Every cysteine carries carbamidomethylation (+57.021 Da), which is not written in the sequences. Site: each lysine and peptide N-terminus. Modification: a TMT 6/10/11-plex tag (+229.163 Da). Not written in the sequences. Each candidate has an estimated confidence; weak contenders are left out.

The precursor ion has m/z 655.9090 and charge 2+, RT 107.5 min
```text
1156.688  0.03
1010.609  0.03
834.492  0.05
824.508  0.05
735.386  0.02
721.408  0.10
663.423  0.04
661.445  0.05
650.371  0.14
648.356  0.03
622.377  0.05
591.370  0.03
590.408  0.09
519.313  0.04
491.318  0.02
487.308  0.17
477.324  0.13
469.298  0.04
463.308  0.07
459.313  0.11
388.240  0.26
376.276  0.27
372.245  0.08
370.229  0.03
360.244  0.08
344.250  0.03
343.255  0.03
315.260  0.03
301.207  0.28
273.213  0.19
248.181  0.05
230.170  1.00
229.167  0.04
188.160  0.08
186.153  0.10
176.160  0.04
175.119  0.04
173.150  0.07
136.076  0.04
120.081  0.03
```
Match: ASVYALTK
Confidence: firm
Other candidates: -
Formula: C55[13C]8H105N11[15N]2O16; Monoisotopic mass: 1309.8011 Da; Backbone bonds with an ion: 7 of 7
Fragment assignments:
m/z 376.276: y1
m/z 477.324: y2
m/z 590.408: y3
m/z 661.445: y4
m/z 824.508: y5
m/z 1010.609: y7
m/z 301.207: b1
m/z 388.240: b2
m/z 487.308: b3
m/z 650.371: b4
m/z 721.408: b5
m/z 834.492: b6
m/z 370.229: b2-H2O
m/z 469.298: b3-H2O
m/z 273.213: a1
m/z 360.244: a2
m/z 459.313: a3
m/z 622.377: a4
m/z 136.076: Y immonium
m/z 230.170: tag ion
Probable second peptide in the scan: AAFESLSK, 2+, precursor 655.89. Ions: b2 372.245, y2 463.308, b3 519.313, b4 648.356, y4 663.423, b5 735.386

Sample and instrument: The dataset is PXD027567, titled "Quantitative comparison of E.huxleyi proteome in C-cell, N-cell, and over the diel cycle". Sample: Emiliania huxleyi. Protease: trypsin. MS/MS on Q Exactive HF, fragmentation by HCD.